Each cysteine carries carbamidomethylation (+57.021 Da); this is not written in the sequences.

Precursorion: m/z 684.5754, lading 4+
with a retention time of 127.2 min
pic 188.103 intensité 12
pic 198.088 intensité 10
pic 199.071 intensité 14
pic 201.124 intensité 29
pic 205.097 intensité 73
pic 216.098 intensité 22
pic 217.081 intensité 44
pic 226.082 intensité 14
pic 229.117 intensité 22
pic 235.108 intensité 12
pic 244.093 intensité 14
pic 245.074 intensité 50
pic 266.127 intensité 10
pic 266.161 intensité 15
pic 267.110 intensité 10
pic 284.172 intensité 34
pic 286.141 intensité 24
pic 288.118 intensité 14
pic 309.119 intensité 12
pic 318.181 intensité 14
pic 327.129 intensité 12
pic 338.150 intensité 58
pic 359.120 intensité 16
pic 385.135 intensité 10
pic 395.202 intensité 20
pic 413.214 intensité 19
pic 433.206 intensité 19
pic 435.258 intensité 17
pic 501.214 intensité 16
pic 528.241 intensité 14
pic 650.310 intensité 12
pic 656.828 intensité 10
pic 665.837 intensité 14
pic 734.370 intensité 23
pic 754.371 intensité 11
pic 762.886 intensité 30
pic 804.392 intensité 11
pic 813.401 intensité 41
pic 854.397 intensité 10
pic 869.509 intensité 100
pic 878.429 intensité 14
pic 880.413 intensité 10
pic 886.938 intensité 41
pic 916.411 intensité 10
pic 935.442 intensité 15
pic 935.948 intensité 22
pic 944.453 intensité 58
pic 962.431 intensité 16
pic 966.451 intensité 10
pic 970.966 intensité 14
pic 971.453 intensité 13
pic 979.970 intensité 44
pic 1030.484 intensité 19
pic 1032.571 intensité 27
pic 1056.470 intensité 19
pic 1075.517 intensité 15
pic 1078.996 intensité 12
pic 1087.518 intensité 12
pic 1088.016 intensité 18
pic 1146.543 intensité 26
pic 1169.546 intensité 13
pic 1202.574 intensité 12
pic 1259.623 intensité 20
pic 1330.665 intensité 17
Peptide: FGLDENTADFTGHALALYRDDEHK (almost certain)
Mods: none
Elemental formula: C120H175N33O41
Calculated mass: 2734.2623 Da
Error: +3.7 ppm
Cleavages seen: 19 of 23
Protein: Rab GDP dissociation inhibitor (gdi-1, Q2V4S2)
Protein's organism: Caenorhabditis elegans
Measured neutral mass: 2734.272 Da
Order not shown by the fragments: F1-G2, Y18-D20, H23-K24
Assigned peaks: 205.097 [b2]; 944.453 [y16^2]; 245.074 [int(DE)]; 217.081 [int(DE-CO)]; 979.970 [y17^2]; 886.938 [y15^2]; 813.401 [y14^2]; 284.172 [y2]; 762.886 [y13^2]; 201.124 [int(LD-CO)]; 1146.543 [y9]; 286.141 [int(GLD)]; 734.370 [y12^2]; 229.117 [int(LD)]; 935.948 [y16-NH3^2]; 216.098 [int(NT)]; 1259.623 [y10]; 395.202 [y3-H2O]; 413.214 [y3]; 433.206 [b4]; 1030.484 [y18^2]; 1088.016 [y19^2 iso1]; 1330.665 [y11]; 962.431 [y7]; 359.120 [int(DEN)]; 1075.517 [y8]; 266.161 [y2-H2O]; 935.442 [y16-H2O^2]; 244.093 [int(EN)]; 970.966 [y17-H2O^2]; 665.837 [y11^2]; 318.181 [b3]; 528.241 [y4]; 878.429 [b17-H2O^2]; 226.082 [int(EN-H2O)]; 288.118 [int(TAD)]; 971.453 [y17-NH3^2]; 1078.996 [y19-NH3^2]; 1087.518 [y19^2]; 188.103 [int(NT-CO)]; 804.392 [y14-H2O^2]; 754.371 [y13-NH3^2]; 267.110 [int(EH)]; 656.828 [y11-H2O^2]; 198.088 [int(NT-H2O)]

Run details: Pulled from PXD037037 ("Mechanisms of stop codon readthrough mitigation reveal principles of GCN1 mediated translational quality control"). Species listed for the study: Caenorhabditis elegans and Homo sapiens. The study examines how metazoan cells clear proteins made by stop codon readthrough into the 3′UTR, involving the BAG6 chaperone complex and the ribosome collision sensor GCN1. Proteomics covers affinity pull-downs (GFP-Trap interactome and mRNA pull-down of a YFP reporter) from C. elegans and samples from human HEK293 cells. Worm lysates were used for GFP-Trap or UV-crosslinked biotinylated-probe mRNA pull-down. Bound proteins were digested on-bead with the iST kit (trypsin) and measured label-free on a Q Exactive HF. The digest was prepared with trypsin. Measured on Q Exactive HF (HCD).